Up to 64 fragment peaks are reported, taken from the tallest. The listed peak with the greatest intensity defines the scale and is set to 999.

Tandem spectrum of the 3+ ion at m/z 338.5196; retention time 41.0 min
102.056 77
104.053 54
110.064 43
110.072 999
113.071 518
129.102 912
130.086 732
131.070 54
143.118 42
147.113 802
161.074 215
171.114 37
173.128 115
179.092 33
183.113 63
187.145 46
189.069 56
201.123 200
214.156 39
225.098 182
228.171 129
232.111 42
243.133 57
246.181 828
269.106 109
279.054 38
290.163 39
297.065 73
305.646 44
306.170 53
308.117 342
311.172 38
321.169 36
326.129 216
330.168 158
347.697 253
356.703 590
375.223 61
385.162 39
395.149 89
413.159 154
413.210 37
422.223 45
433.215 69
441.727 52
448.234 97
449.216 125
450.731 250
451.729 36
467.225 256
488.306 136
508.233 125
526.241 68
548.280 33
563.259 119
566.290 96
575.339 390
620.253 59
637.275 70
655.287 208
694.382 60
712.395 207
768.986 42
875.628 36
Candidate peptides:
1. LGMHSIEVK (high, 99%)
Formula: C44H76N12O13S
Share of listed intensity explained: 77%
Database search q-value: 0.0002
Fragment ions: immonium E at 102.056, immonium M at 104.053, immonium H at 110.072, y1-H2O at 129.102, y1-NH3 at 130.086, a2 at 143.118, y1 at 147.113, internal-GM-CO at 161.074, b2 at 171.114, internal-SI-CO at 173.128, internal-SI-H2O at 183.113, internal-GM at 189.069, internal-SI at 201.123, internal-HS at 225.098, y2-H2O at 228.171, internal-IE at 243.133, y2 at 246.181, internal-MH at 269.106, internal-GMH at 326.129, internal-SIE at 330.168, y6-H2O++ at 347.697, y6++ at 356.703, y3 at 375.223, internal-GMHS at 413.159, y7++ at 422.223, y8-H2O++ at 441.727, y8++ at 450.731, internal-HSIE at 467.225, y4 at 488.306, b5-H2O at 508.233, b5 at 526.241, y5 at 575.339, y6-H2O at 694.382, y6 at 712.395

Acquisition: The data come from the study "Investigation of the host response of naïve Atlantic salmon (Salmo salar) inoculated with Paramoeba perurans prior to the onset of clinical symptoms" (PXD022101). Material from Salmo salar was analysed. Naive Atlantic salmon were challenged with the amoeba Paramoeba perurans, the cause of amoebic gill disease, and gill and serum were sampled from unchallenged controls and at 2, 3, 4, 7, 9, 11 and 14 days post-inoculation (four fish per timepoint). Label-free proteomics compared each timepoint with naive controls to characterise the early host immune response. This deposit holds serum runs only. The sample: material: blood serum. The protease here was trypsin. These are HCD spectra acquired on Q Exactive.